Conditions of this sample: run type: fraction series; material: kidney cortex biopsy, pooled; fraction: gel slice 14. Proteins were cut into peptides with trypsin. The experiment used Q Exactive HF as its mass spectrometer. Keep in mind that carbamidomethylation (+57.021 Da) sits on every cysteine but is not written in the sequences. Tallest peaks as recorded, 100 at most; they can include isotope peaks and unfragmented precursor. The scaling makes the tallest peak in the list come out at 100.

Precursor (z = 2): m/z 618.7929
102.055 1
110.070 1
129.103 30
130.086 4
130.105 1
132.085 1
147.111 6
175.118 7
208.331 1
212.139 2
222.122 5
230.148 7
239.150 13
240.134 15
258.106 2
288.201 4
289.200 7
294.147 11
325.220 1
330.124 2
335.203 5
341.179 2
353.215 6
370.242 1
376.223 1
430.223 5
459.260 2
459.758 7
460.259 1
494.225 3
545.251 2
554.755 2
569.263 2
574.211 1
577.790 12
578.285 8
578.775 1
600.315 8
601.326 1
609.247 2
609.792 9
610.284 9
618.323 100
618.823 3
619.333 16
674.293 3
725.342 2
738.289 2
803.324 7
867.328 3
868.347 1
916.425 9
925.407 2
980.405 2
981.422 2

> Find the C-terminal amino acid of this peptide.
Lysine (K)

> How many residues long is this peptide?
The peptide is 10 residues long.

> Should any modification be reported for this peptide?
Yes. To report: oxidation on M9.

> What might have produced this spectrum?
1. QKLEEDAEM[Oxidation]K 0.99

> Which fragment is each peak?
Imm-E at 102.055, y1-H2O at 129.103, y1-NH3 at 130.086, y1-H2O isotope at 130.105, y1 at 147.111, y2-CH4SO at 230.148, b2-H2O at 239.150, b2-NH3 at 240.134, y2 at 294.147, b3-NH3 at 353.215, b3 at 370.242, y4-CH4SO at 430.223, y4 at 494.225, y5-CH4SO at 545.251, y9++ at 554.755, y5 at 609.247, parent-H2O++ at 609.792, parent-NH3++ at 610.284, y6-CH4SO at 674.293, b6-H2O at 725.342, y6 at 738.289, y7 at 867.328, b8-H2O at 925.407, y8 at 980.405

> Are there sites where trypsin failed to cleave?
Uncut after K2; total 1.

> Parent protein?
Lupus La protein (SSB, P05455), residues 215 to 224.

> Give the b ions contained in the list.
b3.

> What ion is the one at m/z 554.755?
m/z 554.755 corresponds to y9++, i.e. the last 9 residues (KLEEDAEMK), charge 2+.